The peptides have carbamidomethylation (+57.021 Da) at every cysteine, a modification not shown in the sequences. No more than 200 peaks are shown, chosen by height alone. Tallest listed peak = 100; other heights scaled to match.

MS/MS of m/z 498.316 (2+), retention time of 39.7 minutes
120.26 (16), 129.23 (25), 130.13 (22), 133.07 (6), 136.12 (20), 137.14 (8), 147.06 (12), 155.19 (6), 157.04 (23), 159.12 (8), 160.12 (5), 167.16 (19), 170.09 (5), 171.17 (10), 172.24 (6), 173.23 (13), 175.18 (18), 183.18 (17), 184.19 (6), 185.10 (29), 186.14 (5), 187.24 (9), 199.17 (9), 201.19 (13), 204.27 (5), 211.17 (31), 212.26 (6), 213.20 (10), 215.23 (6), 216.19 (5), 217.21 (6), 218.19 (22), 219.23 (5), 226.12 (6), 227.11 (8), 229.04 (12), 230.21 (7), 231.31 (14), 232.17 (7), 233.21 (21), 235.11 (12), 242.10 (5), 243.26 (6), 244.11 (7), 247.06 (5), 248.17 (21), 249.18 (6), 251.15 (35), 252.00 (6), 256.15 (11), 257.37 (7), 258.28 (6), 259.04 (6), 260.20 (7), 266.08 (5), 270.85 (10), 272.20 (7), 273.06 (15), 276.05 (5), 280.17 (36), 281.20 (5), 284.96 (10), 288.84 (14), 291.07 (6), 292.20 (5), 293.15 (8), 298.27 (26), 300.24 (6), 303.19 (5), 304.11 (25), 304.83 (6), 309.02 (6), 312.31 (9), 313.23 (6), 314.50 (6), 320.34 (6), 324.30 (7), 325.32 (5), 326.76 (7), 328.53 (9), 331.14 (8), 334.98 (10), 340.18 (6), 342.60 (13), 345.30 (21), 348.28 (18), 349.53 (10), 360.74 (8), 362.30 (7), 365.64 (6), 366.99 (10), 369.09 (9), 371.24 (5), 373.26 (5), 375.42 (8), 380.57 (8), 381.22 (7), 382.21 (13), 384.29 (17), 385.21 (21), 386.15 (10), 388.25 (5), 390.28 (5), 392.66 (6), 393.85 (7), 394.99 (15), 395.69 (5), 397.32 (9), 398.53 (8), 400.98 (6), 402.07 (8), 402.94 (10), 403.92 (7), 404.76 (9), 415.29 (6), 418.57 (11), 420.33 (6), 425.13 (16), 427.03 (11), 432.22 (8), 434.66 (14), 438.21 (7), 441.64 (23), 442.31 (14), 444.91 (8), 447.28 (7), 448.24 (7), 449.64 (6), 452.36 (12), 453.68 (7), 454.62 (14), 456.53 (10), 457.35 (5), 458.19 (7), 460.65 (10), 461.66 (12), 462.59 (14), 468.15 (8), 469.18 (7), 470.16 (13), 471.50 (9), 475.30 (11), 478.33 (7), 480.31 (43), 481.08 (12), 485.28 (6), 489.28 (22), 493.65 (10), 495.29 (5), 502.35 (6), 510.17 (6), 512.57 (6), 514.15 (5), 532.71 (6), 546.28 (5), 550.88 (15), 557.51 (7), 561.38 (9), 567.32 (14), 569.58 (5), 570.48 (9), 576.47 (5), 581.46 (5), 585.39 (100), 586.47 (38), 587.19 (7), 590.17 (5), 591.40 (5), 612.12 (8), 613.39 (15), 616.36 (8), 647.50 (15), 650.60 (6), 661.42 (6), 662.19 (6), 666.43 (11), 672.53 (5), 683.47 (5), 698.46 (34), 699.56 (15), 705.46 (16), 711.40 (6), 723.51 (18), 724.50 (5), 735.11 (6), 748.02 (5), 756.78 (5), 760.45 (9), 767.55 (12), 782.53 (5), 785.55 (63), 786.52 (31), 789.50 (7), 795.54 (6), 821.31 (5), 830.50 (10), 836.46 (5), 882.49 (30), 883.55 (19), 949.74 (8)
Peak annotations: 175.18 = y1+ +R | 585.39 = y5+ | 698.46 = y6+ +L | 785.55 = y7+ +S | 882.49 = y8+ +P | 211.17 = b2+ +IP | 298.27 = b3+ +S | 767.55 = y7-H2O+ | 280.17 = b3-H2O+ | 183.18 = a2+ | 489.28 = precursor-H2O++ | 586.47 = y5+ isotope | 699.56 = y6+ isotope | 786.52 = y7+ isotope | 883.55 = y8+ isotope
Candidate sequences: {"IPSLPLSLR": 0.95}
Modified residues: none | Formula: C46H82N12O12 | Bond coverage: 5 of 8 | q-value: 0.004

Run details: The material is from Arabidopsis thaliana. Conditions of this sample: treatment: CLE45 peptide; material: seedlings; dose: 20 nM; time: 2 h treatment; extract: anti-GFP immunoprecipitate, MAKR5 gel band 60-100 kDa. The peptides come from proteins digested with trypsin. The data come from Orbitrap Fusion. The fragment scans are low resolution (about ±0.5 m/z).